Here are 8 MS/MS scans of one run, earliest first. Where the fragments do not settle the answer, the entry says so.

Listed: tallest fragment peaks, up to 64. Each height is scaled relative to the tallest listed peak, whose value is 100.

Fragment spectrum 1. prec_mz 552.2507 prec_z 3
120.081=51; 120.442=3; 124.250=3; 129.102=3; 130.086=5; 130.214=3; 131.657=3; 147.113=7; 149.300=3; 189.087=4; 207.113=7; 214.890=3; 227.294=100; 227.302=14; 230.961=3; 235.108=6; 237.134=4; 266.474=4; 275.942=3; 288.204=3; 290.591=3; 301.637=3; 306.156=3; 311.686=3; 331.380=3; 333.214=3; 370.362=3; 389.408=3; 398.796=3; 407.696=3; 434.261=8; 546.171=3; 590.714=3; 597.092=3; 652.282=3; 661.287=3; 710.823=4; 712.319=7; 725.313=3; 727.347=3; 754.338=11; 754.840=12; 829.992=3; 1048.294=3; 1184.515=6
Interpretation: FSVHQQSEM[+31.9898]DTSVK (85%)
Matched peaks:
120.081=51 Imm-F; 120.442=3 ?; 124.250=3 ?; 129.102=3 y1-H2O; 130.086=5 y1-NH3; 130.214=3 ?; 131.657=3 ?; 147.113=7 y1; 149.300=3 ?; 189.087=4 ?; 207.113=7 a2; 214.890=3 ?; 227.294=100 ?; 227.302=14 ?; 230.961=3 ?; 235.108=6 b2; 237.134=4 ?; 266.474=4 ?; 275.942=3 ?; 288.204=3 ?; 290.591=3 ?; 301.637=3 ?; 306.156=3 ?; 311.686=3 ?; 331.380=3 ?; 333.214=3 y3; 370.362=3 ?; 389.408=3 ?; 398.796=3 ?; 407.696=3 b7^2+; 434.261=8 y4; 546.171=3 ?; 590.714=3 ?; 597.092=3 ?; 652.282=3 y11-H2O^2+; 661.287=3 y11^2+; 710.823=4 y12^2+; 712.319=7 y6; 725.313=3 ?; 727.347=3 b6; 754.338=11 y13^2+; 754.840=12 y13^2+ isotope; 829.992=3 ?; 1048.294=3 ?; 1184.515=6 y10

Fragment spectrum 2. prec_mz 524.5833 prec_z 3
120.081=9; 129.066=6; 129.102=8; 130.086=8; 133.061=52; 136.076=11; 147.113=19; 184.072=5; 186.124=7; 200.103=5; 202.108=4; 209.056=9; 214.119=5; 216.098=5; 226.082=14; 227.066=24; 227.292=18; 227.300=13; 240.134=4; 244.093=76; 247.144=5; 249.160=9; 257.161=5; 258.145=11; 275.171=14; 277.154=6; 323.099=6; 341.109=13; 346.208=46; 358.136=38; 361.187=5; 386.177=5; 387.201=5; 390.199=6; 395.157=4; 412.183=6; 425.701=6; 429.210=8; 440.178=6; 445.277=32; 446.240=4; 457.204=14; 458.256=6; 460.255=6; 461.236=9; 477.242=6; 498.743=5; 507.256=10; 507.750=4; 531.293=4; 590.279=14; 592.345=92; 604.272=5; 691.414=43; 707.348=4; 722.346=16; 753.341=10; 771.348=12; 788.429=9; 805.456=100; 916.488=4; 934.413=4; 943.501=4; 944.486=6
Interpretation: LAHLDDGPYEAGGEK (90%)
Matched peaks:
120.081=9 ?; 129.066=6 ?; 129.102=8 y1-H2O; 130.086=8 y1-NH3; 133.061=52 ?; 136.076=11 Imm-Y; 147.113=19 y1; 184.072=5 ?; 186.124=7 ?; 200.103=5 ?; 202.108=4 ?; 209.056=9 ?; 214.119=5 ?; 216.098=5 ?; 226.082=14 ?; 227.066=24 ?; 227.292=18 ?; 227.300=13 ?; 240.134=4 ?; 244.093=76 ?; 247.144=5 ?; 249.160=9 ?; 257.161=5 ?; 258.145=11 y2-H2O; 275.171=14 ?; 277.154=6 ?; 323.099=6 ?; 341.109=13 ?; 346.208=46 ?; 358.136=38 ?; 361.187=5 ?; 386.177=5 ?; 387.201=5 ?; 390.199=6 y4; 395.157=4 ?; 412.183=6 ?; 425.701=6 y8^2+; 429.210=8 ?; 440.178=6 ?; 445.277=32 ?; 446.240=4 ?; 457.204=14 ?; 458.256=6 ?; 460.255=6 ?; 461.236=9 y5; 477.242=6 ?; 498.743=5 ?; 507.256=10 ?; 507.750=4 ?; 531.293=4 ?; 590.279=14 y6; 592.345=92 ?; 604.272=5 ?; 691.414=43 ?; 707.348=4 ?; 722.346=16 b7; 753.341=10 y7; 771.348=12 ?; 788.429=9 ?; 805.456=100 ?; 916.488=4 ?; 934.413=4 ?; 943.501=4 ?; 944.486=6 ?

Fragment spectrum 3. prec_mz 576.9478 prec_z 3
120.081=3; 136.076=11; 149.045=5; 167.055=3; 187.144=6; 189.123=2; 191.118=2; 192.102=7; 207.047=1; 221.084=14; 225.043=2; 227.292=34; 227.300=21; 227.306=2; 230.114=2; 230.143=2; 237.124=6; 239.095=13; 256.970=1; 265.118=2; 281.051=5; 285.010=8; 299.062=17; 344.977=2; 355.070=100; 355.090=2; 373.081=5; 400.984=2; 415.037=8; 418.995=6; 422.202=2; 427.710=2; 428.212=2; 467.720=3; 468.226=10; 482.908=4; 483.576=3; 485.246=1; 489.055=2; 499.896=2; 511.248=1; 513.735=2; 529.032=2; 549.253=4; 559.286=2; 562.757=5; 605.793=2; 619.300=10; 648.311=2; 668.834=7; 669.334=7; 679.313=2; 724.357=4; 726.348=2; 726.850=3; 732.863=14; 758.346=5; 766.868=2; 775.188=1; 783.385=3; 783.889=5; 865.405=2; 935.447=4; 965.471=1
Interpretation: YTQVLW[+3.9949]SGSEDQRR (75%)
Matched peaks:
120.081=3 ?; 136.076=11 Imm-Y; 149.045=5 ?; 167.055=3 ?; 187.144=6 ?; 189.123=2 ?; 191.118=2 ?; 192.102=7 ?; 207.047=1 ?; 221.084=14 ?; 225.043=2 ?; 227.292=34 ?; 227.300=21 ?; 227.306=2 ?; 230.114=2 ?; 230.143=2 y3^2+; 237.124=6 a2; 239.095=13 ?; 256.970=1 ?; 265.118=2 b2; 281.051=5 ?; 285.010=8 ?; 299.062=17 ?; 344.977=2 ?; 355.070=100 ?; 355.090=2 ?; 373.081=5 ?; 400.984=2 ?; 415.037=8 ?; 418.995=6 ?; 422.202=2 ?; 427.710=2 ?; 428.212=2 ?; 467.720=3 y8^2+; 468.226=10 ?; 482.908=4 ?; 483.576=3 ?; 485.246=1 ?; 489.055=2 ?; 499.896=2 ?; 511.248=1 ?; 513.735=2 ?; 529.032=2 ?; 549.253=4 ?; 559.286=2 ?; 562.757=5 y9^2+; 605.793=2 ?; 619.300=10 y10^2+; 648.311=2 ?; 668.834=7 y11^2+; 669.334=7 y11^2+ isotope; 679.313=2 ?; 724.357=4 ?; 726.348=2 ?; 726.850=3 ?; 732.863=14 y12^2+; 758.346=5 ?; 766.868=2 ?; 775.188=1 ?; 783.385=3 y13^2+; 783.889=5 y13^2+ isotope; 865.405=2 b7-NH3; 935.447=4 ?; 965.471=1 ?

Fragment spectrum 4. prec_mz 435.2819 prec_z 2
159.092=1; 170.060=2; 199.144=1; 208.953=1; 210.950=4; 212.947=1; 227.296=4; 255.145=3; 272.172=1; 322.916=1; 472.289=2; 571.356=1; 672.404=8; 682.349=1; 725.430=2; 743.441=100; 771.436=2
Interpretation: KGVISIPR (60%)
Matched peaks:
159.092=1 ?; 170.060=2 ?; 199.144=1 ?; 208.953=1 ?; 210.950=4 ?; 212.947=1 ?; 227.296=4 ?; 255.145=3 y2-NH3; 272.172=1 y2; 322.916=1 ?; 472.289=2 y4; 571.356=1 ?; 672.404=8 ?; 682.349=1 ?; 725.430=2 ?; 743.441=100 ?; 771.436=2 ?

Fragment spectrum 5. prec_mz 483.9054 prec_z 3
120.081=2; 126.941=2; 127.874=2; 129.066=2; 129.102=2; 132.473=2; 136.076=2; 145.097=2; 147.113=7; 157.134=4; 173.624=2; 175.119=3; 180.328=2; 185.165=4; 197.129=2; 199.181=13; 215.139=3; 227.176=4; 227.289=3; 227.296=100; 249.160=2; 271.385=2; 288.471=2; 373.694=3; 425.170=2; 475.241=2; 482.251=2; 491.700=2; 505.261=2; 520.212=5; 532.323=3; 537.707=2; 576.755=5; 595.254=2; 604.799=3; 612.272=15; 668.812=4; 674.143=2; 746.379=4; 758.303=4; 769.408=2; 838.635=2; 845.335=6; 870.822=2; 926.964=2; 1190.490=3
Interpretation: IIALGHSGFEM[+31.9898]DK (90%)
Matched peaks:
120.081=2 Imm-F; 126.941=2 ?; 127.874=2 ?; 129.066=2 ?; 129.102=2 y1-H2O; 132.473=2 ?; 136.076=2 ?; 145.097=2 ?; 147.113=7 y1; 157.134=4 ?; 173.624=2 ?; 175.119=3 ?; 180.328=2 ?; 185.165=4 ?; 197.129=2 ?; 199.181=13 a2; 215.139=3 ?; 227.176=4 b2; 227.289=3 ?; 227.296=100 ?; 249.160=2 ?; 271.385=2 ?; 288.471=2 ?; 373.694=3 ?; 425.170=2 y3; 475.241=2 ?; 482.251=2 ?; 491.700=2 y8^2+; 505.261=2 ?; 520.212=5 y9^2+; 532.323=3 ?; 537.707=2 ?; 576.755=5 y10^2+; 595.254=2 ?; 604.799=3 ?; 612.272=15 y11^2+; 668.812=4 y12^2+; 674.143=2 ?; 746.379=4 ?; 758.303=4 y6; 769.408=2 ?; 838.635=2 ?; 845.335=6 y7; 870.822=2 ?; 926.964=2 ?; 1190.490=3 ?

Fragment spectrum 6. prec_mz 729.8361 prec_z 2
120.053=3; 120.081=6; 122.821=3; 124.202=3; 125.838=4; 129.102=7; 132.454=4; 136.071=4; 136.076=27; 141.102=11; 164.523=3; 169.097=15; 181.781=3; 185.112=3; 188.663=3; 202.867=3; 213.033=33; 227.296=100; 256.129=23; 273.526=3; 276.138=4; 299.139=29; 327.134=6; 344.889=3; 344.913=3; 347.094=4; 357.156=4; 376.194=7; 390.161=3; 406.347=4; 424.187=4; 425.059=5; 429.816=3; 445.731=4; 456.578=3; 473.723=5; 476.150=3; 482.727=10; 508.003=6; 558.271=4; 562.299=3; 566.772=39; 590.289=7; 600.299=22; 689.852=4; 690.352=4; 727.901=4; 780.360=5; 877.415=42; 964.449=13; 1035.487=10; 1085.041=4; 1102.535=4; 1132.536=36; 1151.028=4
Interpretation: YYPASPW[+3.9949]VDNSR (90%)
Matched peaks:
120.053=3 ?; 120.081=6 ?; 122.821=3 ?; 124.202=3 ?; 125.838=4 ?; 129.102=7 ?; 132.454=4 ?; 136.071=4 ?; 136.076=27 Imm-Y; 141.102=11 PA-CO internal; 164.523=3 ?; 169.097=15 PA internal; 181.781=3 ?; 185.112=3 ?; 188.663=3 ?; 202.867=3 ?; 213.033=33 ?; 227.296=100 ?; 256.129=23 PAS internal; 273.526=3 ?; 276.138=4 ?; 299.139=29 a2; 327.134=6 b2; 344.889=3 ?; 344.913=3 ?; 347.094=4 ?; 357.156=4 ?; 376.194=7 y3; 390.161=3 ?; 406.347=4 ?; 424.187=4 b3; 425.059=5 ?; 429.816=3 ?; 445.731=4 ?; 456.578=3 ?; 473.723=5 y8-H2O^2+; 476.150=3 ?; 482.727=10 y8^2+; 508.003=6 ?; 558.271=4 ?; 562.299=3 ?; 566.772=39 y10^2+; 590.289=7 y5; 600.299=22 ?; 689.852=4 ?; 690.352=4 ?; 727.901=4 ?; 780.360=5 y6; 877.415=42 y7; 964.449=13 y8; 1035.487=10 y9; 1085.041=4 ?; 1102.535=4 ?; 1132.536=36 y10; 1151.028=4 ?

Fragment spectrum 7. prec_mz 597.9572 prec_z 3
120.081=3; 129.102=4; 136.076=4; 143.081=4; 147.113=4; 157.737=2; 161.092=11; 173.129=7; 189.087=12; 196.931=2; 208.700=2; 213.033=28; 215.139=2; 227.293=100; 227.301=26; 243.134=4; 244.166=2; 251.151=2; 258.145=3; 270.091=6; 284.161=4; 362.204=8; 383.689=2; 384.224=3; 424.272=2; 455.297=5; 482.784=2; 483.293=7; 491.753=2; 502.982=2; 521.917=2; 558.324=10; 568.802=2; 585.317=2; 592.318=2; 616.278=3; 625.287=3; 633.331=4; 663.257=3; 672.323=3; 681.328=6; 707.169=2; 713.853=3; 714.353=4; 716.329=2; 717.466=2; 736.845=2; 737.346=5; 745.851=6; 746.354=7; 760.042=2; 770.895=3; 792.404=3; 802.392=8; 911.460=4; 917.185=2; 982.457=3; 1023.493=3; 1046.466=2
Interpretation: TSLELW[+3.9949]M[+15.9949]HTDPVSQK (85%)
Matched peaks:
120.081=3 ?; 129.102=4 y1-H2O; 136.076=4 ?; 143.081=4 ?; 147.113=4 y1; 157.737=2 ?; 161.092=11 a2; 173.129=7 ?; 189.087=12 b2; 196.931=2 ?; 208.700=2 ?; 213.033=28 ?; 215.139=2 ?; 227.293=100 ?; 227.301=26 ?; 243.134=4 ?; 244.166=2 ?; 251.151=2 ?; 258.145=3 y2-NH3; 270.091=6 ?; 284.161=4 b3-H2O; 362.204=8 y3; 383.689=2 ?; 384.224=3 ?; 424.272=2 ?; 455.297=5 ?; 482.784=2 ?; 483.293=7 ?; 491.753=2 ?; 502.982=2 ?; 521.917=2 ?; 558.324=10 y5; 568.802=2 ?; 585.317=2 ?; 592.318=2 ?; 616.278=3 y10-NH3^2+; 625.287=3 ?; 633.331=4 ?; 663.257=3 ?; 672.323=3 y11-H2O^2+; 681.328=6 y11^2+; 707.169=2 ?; 713.853=3 y12-CH4SO^2+; 714.353=4 y12-CH4SO^2+ isotope; 716.329=2 ?; 717.466=2 ?; 736.845=2 y12-H2O^2+; 737.346=5 ?; 745.851=6 y12^2+; 746.354=7 y12^2+ isotope; 760.042=2 ?; 770.895=3 ?; 792.404=3 ?; 802.392=8 y13^2+; 911.460=4 y8; 917.185=2 ?; 982.457=3 ?; 1023.493=3 ?; 1046.466=2 ?

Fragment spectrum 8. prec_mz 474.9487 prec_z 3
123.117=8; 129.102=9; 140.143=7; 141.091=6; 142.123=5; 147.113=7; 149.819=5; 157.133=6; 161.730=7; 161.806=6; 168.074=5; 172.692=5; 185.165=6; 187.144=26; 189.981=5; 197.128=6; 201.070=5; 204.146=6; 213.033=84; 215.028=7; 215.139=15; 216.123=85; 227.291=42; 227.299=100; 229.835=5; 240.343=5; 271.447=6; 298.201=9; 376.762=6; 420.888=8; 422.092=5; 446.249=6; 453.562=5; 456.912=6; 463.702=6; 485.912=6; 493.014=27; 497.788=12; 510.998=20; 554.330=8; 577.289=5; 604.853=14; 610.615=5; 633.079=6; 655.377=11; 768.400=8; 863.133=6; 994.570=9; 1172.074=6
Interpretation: LTTLLLQHN[+0.9840]QIK (60%); LTTLLLQ[+0.9840]HNQIK (25%); LTTLLLQHNQ[+0.9840]IK (15%)
The peaks do not settle the modification site.
Matched peaks under the best match:
123.117=8 ?; 129.102=9 y1-H2O; 140.143=7 ?; 141.091=6 ?; 142.123=5 ?; 147.113=7 y1; 149.819=5 ?; 157.133=6 ?; 161.730=7 ?; 161.806=6 ?; 168.074=5 ?; 172.692=5 ?; 185.165=6 ?; 187.144=26 a2; 189.981=5 ?; 197.128=6 b2-H2O; 201.070=5 ?; 204.146=6 ?; 213.033=84 ?; 215.028=7 ?; 215.139=15 b2; 216.123=85 ?; 227.291=42 ?; 227.299=100 ?; 229.835=5 ?; 240.343=5 ?; 271.447=6 ?; 298.201=9 ?; 376.762=6 ?; 420.888=8 ?; 422.092=5 ?; 446.249=6 ?; 453.562=5 ?; 456.912=6 ?; 463.702=6 ?; 485.912=6 ?; 493.014=27 ?; 497.788=12 y8^2+; 510.998=20 ?; 554.330=8 y9^2+; 577.289=5 ?; 604.853=14 y10^2+; 610.615=5 ?; 633.079=6 ?; 655.377=11 y11^2+; 768.400=8 y6; 863.133=6 ?; 994.570=9 y8; 1172.074=6 ?

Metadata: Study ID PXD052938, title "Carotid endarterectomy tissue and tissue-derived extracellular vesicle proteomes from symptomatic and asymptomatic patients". This one is from Homo sapiens. Tissue was pulverised and extracted in RIPA buffer. EVs were isolated by collagenase digestion, size exclusion chromatography and density gradient ultracentrifugation. Digestion used the PreOmics iST kit (Lys-C/trypsin). Label-free LC-MS/MS was run on an Orbitrap Exploris 480. The protein sample was treated with trypsin for digestion. Fragmentation: HCD; instrument: Orbitrap Exploris 480.